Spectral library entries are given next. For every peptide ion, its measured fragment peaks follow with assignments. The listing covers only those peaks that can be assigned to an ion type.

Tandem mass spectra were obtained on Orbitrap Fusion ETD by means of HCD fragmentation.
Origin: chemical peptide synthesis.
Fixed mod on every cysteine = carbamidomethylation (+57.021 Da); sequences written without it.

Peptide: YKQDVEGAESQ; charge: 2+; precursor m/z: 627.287
[
234.108 (100) = y_2
147.077 (77) = y_1
1020.466 (48) = b_9
217.082 (29) = y_2-NH3
130.050 (27) = y_1-NH3
891.430 (25) = b_8
292.165 (23) = b_2
345.139 (22) = y_3-H2O
1107.491 (18) = b_10
763.364 (18) = b_6
618.284 (17) = precursor-H2O(2+)
102.055 (16) = imm(E)
634.318 (16) = b_5
620.256 (14) = y_6
892.421 (13) = b_8 13C
136.076 (13) = imm(Y)
1089.479 (12) = b_10-H2O
216.097 (12) = y_2-H2O
363.151 (12) = y_3
491.207 (7) = y_5
535.249 (7) = b_4
420.225 (6) = b_3
343.163 (6) = int. QDV
258.110 (5) = int. EGA
735.367 (5) = a_6
606.324 (5) = a_5
745.354 (4) = b_6-H2O
101.071 (4) = imm(Q)
472.205 (4) = int. QDVE
129.066 (4) = y_1-H2O
474.187 (4) = y_5-NH3
863.425 (4) = a_8
201.087 (3) = int. AE
]
Estimated probability: 0.99

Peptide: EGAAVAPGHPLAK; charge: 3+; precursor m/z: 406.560
[
360.214 (100) = y_7(2+)
428.287 (33) = y_4
719.420 (31) = y_7
395.732 (24) = y_8(2+)
143.118 (20) = int. AV-CO
311.135 (19) = b_4-H2O
110.071 (19) = imm(H)
622.368 (19) = y_6
171.113 (15) = int. AV
129.102 (10) = y_1-H2O
292.140 (10) = int. PGH
218.150 (10) = y_2
147.113 (9) = y_1
573.314 (9) = int. PGHPLA
790.459 (8) = y_8
283.177 (8) = y_5(2+)
169.061 (7) = b_2-H2O
240.098 (7) = b_3-H2O
155.082 (6) = int. PG
130.086 (6) = y_1-NH3
565.347 (6) = y_5
187.071 (6) = b_2
141.102 (5) = int. AP-CO
242.150 (5) = int. AAV
502.277 (5) = int. PGHPL
363.176 (5) = int. APGH
102.055 (5) = a_1
115.087 (4) = int. AA-CO
200.102 (4) = int. GAA
258.109 (3) = b_3
169.097 (3) = int. AP
282.180 (3) = int. PLA
235.119 (3) = int. HP
211.143 (3) = int. PL
159.076 (3) = a_2
410.202 (3) = b_5-H2O
127.086 (2) = int. PG-CO
331.234 (2) = y_3
183.149 (2) = int. PL-CO
410.274 (2) = y_4-H2O
143.081 (2) = int. AA
195.087 (2) = int. GH
311.687 (2) = y_6(2+)
]
Estimated probability: 0.99

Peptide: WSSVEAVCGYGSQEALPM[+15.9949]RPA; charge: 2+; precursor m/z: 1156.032
[
587.297 (100) = y_5
1552.684 (35) = y_14
1172.573 (31) = y_11
1392.663 (29) = y_13
343.209 (28) = y_3
1488.695 (25) = y_14-CH4SO
523.301 (24) = y_5-CH4SO
1108.571 (22) = y_11-CH4SO
1328.665 (21) = y_13-CH4SO
700.380 (19) = y_6
343.138 (15) = b_3-H2O
759.362 (15) = b_7
642.287 (14) = b_6-H2O
771.418 (14) = y_7
1651.744 (11) = y_15
159.091 (11) = imm(W)
660.299 (11) = b_6
1115.551 (9) = y_10
571.250 (9) = b_5-H2O
1124.030 (9) = precursor-CH4SO(2+)
1335.630 (9) = y_12
274.119 (9) = b_2
1147.520 (9) = precursor-NH3(2+)
442.210 (8) = b_4-H2O
900.459 (8) = y_8
589.267 (8) = b_5
1271.632 (8) = y_12-CH4SO
403.180 (8) = int. SSVE
741.354 (7) = b_7-H2O
1587.765 (7) = y_15-CH4SO
1658.798 (7) = y_16-CH4SO
636.384 (4) = y_6-CH4SO
1028.521 (4) = y_9
1051.546 (4) = y_10-CH4SO
707.420 (4) = y_7-CH4SO
361.150 (4) = b_3
1116.541 (4) = y_10 13C
1139.492 (4) = b_10
1722.778 (4) = y_16
300.157 (3) = int. VEA
387.185 (3) = int. SVEA
836.472 (3) = y_8-CH4SO
1659.781 (3) = y_16-CH4SO 13C
]
Estimated probability: 0.98

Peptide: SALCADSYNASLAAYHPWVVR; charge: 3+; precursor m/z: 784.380
[
960.477 (100) = y_17(2+)
656.390 (91) = y_5
1040.490 (74) = y_18(2+)
924.944 (73) = y_16(2+)
1098.591 (72) = y_9
867.432 (54) = y_15(2+)
793.448 (51) = y_6
1027.565 (51) = y_8
272.161 (43) = b_3
133.043 (43) = imm(C(cam))
956.514 (41) = y_7
136.076 (41) = imm(Y)
159.076 (39) = b_2
742.391 (35) = y_13(2+)
175.119 (29) = y_1
1298.713 (20) = y_11
957.504 (16) = y_7 13C
347.103 (16) = int. CAD
254.151 (16) = b_3-H2O
110.071 (16) = imm(H)
274.122 (15) = int. LC
823.935 (15) = y_14(2+)
131.082 (13) = a_2
432.190 (12) = b_4
1031.475 (12) = y_18-H2O(2+)
]
Estimated probability: 0.99

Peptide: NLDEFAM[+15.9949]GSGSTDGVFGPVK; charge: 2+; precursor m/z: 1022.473
[
1207.596 (100) = y_13
547.324 (65) = y_5
228.134 (53) = b_2
400.255 (51) = y_4
1063.545 (50) = y_11
200.139 (46) = a_2
703.414 (43) = y_7
1354.627 (42) = y_14
1189.582 (41) = y_13-H2O
1425.668 (37) = y_15
472.203 (35) = b_4
1150.570 (30) = y_12
690.310 (24) = b_6
1361.663 (23) = y_15-CH4SO
1290.632 (23) = y_14-CH4SO
392.146 (21) = int. DEF
343.161 (21) = b_3
990.473 (20) = precursor-CH4SO(2+)
619.270 (18) = b_5
343.233 (17) = y_3
919.490 (16) = y_9
1013.967 (15) = precursor-NH3(2+)
1572.719 (15) = y_16
245.077 (15) = int. DE
1362.687 (14) = y_15-CH4SO 13C
818.439 (13) = y_8
147.113 (12) = y_1
1006.524 (12) = y_10
673.285 (11) = b_6-NH3
1573.745 (10) = y_16 13C
455.177 (9) = b_4-NH3
837.337 (7) = b_7
463.183 (5) = int. DEFA
444.208 (5) = a_4
120.081 (5) = imm(F)
838.353 (5) = b_7 13C
820.316 (4) = b_7-NH3
786.867 (4) = y_16(2+)
713.341 (4) = y_15(2+)
602.246 (4) = b_5-NH3
]
Estimated probability: 0.99

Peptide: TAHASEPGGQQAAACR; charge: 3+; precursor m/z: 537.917
[
597.268 (100) = b_6
548.261 (92) = y_5
477.225 (82) = y_4
676.319 (52) = y_6
406.185 (36) = y_3
579.252 (29) = b_6-H2O
110.071 (26) = imm(H)
751.338 (22) = b_8
468.714 (22) = b_10(2+)
808.361 (21) = b_9
381.189 (20) = b_4
468.221 (20) = b_5
340.161 (20) = int. PGGQ
531.912 (20) = precursor-H2O(3+)
101.071 (19) = imm(Q)
659.292 (12) = y_6-NH3
936.419 (12) = b_10
568.757 (11) = b_12(2+) 13C
376.171 (9) = b_8(2+)
155.081 (9) = b_2-H2O
404.678 (9) = b_9(2+)
568.261 (9) = b_12(2+)
499.725 (8) = y_10-NH3(2+)
239.114 (8) = y_4(2+)
347.661 (8) = b_7(2+)
186.087 (8) = int. GQ
395.678 (8) = b_9-H2O(2+)
335.148 (7) = y_2
310.153 (6) = b_3
175.119 (6) = y_1
143.082 (6) = int. AA
102.055 (5) = imm(E)
115.086 (4) = int. AA-CO
]
Estimated probability: 0.99